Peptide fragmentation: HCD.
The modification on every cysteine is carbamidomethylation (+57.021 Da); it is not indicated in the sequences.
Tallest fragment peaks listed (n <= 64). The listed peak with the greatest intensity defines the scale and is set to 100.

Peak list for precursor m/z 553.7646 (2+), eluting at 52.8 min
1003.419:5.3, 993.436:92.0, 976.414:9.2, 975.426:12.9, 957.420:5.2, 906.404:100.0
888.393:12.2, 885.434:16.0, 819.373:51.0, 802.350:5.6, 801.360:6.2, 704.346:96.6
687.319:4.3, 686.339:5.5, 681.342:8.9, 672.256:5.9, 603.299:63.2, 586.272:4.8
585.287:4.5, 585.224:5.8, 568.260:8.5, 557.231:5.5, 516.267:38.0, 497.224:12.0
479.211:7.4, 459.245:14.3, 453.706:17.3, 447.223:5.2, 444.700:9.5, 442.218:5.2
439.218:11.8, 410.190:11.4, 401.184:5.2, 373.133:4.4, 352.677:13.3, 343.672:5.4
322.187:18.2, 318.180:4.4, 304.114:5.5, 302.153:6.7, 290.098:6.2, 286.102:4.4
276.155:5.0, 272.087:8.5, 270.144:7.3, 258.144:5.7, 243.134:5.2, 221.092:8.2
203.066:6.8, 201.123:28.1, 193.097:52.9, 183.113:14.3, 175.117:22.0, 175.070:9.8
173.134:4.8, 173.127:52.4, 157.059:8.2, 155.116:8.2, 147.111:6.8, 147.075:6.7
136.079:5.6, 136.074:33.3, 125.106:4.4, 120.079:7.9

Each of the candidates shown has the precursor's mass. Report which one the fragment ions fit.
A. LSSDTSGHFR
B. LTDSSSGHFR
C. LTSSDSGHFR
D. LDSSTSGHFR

LSSDTSGHFR, option A. In terms of matched b and y ions, the counts are 15 for A, 8 for B, 8 for C and 10 for D.

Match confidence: very high, 99%
Explained peaks:
175.117  y1
322.187  y2
459.245  y3
516.267  y4
603.299  y5
302.153  y5^2
704.346  y6
352.677  y6^2
819.373  y7
410.190  y7^2
906.404  y8
453.706  y8^2
993.436  y9
497.224  y9^2
201.123  b2
442.218  y3-NH3
585.287  y5-H2O
586.272  y5-NH3
686.339  y6-H2O
687.319  y6-NH3
343.672  y6-H2O^2
801.360  y7-H2O
802.350  y7-NH3
401.184  y7-H2O^2
888.393  y8-H2O
444.700  y8-H2O^2
975.426  y9-H2O
976.414  y9-NH3
183.113  b2-H2O
270.144  b3-H2O
173.127  a2
147.075  SS-CO internal
157.059  SS-H2O internal
175.070  SS internal
203.066  SD internal
272.087  SSD-H2O internal
286.102  SDT-H2O internal
290.098  SSD internal
304.114  SDT internal
120.079  F immonium